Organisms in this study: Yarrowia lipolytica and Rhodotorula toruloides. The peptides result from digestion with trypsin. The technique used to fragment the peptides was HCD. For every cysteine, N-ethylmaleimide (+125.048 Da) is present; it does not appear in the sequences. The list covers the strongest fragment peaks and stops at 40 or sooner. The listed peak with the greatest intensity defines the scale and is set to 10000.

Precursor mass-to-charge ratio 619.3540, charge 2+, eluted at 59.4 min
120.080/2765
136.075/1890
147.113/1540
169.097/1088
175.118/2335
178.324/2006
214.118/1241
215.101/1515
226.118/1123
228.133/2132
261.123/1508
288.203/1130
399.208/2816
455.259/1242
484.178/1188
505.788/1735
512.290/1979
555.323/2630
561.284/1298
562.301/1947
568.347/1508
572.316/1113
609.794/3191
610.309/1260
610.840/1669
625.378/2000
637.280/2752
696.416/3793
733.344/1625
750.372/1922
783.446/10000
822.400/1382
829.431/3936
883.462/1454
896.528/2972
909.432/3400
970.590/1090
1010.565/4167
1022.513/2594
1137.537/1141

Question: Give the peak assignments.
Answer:
175.118  y1
399.208  y3
512.290  y4
625.378  y5
696.416  y6
783.446  y7
896.528  y8
1010.565  y9
505.788  y9 2+
555.323  y10 2+
228.133  b3
455.259  b5
610.840  precursor-NH3 2+
214.118  internal-VN

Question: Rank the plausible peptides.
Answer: {"GAVNLSALISHR": 0.99}

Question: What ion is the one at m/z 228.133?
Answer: The ion b3 accounts for m/z 228.133: the first 3 residues (GAV), charge 1+.

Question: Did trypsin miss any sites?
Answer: None were missed.

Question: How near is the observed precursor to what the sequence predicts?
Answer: Taking 619.3542 as the calculated m/z, the error equals -0.3 ppm.

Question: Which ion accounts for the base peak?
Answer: m/z 783.446 = y7; the last 7 residues (SALISHR), charge 1+.